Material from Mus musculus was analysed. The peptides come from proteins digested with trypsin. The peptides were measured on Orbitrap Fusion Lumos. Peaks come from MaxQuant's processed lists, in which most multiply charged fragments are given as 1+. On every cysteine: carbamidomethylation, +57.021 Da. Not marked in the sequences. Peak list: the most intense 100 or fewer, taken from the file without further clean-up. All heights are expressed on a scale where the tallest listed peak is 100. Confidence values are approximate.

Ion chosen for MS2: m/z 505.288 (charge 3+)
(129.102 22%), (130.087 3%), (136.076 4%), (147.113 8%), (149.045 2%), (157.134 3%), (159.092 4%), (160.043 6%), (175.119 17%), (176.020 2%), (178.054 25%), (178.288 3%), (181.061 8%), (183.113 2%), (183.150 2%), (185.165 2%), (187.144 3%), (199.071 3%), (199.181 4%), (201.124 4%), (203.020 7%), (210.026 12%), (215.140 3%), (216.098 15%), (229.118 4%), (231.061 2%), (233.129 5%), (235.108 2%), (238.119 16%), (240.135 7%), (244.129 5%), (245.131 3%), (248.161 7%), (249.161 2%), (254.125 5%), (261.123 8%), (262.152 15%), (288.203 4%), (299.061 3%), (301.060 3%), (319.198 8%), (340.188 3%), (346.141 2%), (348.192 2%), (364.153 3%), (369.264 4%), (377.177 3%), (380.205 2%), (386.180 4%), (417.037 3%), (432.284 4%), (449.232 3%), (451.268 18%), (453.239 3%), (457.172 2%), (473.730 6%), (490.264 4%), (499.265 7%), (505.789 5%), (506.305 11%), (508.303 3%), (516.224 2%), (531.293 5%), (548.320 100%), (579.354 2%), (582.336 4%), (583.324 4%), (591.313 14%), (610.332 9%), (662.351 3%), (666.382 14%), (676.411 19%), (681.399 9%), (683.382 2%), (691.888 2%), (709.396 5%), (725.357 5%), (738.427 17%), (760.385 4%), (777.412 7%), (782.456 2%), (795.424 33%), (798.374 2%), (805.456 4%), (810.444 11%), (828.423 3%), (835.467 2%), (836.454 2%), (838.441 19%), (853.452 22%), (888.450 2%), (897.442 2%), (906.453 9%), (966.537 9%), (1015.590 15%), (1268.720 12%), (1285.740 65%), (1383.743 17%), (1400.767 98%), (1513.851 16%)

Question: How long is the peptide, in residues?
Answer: 12 residues.

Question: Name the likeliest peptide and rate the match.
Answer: IDNRPLEKPYIR - secure, 99%

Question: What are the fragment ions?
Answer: Imm-Y 136.076, y1 175.119, a2 201.124, b2 229.118, internal PY-28 233.129, internal PY 261.123, y2 288.203, internal PLE 340.188, internal DNR 386.180, y3 451.268, b4 499.265, y8^2+ 508.303, y4-17 531.293, y4 548.320, y5 676.411, y11-18^2+ 691.888, b6 709.396, y6 805.456, a7 810.444, b7 838.441, b8 966.537, y8 1015.590, y10-17 1268.720, y10 1285.740, y11-17 1383.743, y11 1400.767, precursor 1513.851

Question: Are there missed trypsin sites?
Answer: No site was missed.

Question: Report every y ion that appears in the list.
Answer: y1, y2, y3, y4, y5, y6, y8, y10 and y11.

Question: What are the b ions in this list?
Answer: b2, b4, b6, b7 and b8.

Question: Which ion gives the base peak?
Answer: m/z 548.320 is labelled y4, which refers to the last 4 residues (PYIR), charge 1+.